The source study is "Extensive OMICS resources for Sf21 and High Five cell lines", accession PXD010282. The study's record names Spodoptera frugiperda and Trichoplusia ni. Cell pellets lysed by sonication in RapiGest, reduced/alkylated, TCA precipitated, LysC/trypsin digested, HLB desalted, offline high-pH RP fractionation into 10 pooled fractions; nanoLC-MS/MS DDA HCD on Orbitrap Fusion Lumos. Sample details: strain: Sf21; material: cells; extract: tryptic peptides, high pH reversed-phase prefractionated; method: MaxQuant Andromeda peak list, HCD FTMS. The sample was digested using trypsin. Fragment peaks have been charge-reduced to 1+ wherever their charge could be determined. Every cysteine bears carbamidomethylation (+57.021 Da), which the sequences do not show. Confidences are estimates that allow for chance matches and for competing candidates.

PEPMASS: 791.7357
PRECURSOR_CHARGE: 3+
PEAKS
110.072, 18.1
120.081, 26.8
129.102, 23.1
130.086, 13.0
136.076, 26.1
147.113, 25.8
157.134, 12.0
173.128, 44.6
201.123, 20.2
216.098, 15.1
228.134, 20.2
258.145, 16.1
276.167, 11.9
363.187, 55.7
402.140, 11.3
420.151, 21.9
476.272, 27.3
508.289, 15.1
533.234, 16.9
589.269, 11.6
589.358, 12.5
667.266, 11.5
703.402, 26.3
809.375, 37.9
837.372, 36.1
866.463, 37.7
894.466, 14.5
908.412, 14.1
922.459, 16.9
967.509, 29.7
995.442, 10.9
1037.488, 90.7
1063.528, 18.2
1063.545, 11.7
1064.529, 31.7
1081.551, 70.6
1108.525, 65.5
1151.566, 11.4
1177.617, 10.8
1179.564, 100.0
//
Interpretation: SIGIHGEDIDAAINTYNLLSEK
Confidence in the match: 0.99
Other contenders: nothing close
Calculated monoisotopic mass: 2372.1860 Da | Matched intensity: 81% | Bonds covered: 16 of 21 | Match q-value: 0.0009 | Specificity: one end was not made by the enzyme | Order taken from the database: S1-I2, I4-H5, G6-D8, S20-E21
Ions assigned:
1179.564: b12
1037.488: b10
1081.551: y9
1108.525: b11
363.187: y3
173.128: a2
809.375: b8
866.463: y7
1064.529: y9-NH3
967.509: y8
476.272: y4
703.402: y6
136.076: imm(Y)
147.113: y1
129.102: y1-H2O
228.134: internal IN
201.123: b2
110.072: imm(H)
922.459: b9
258.145: b3
508.289: b5
216.098: internal NT
894.466: a9
130.086: y1-NH3
589.358: y5
1063.545: y9-H2O
1151.566: a12
1177.617: y10-NH3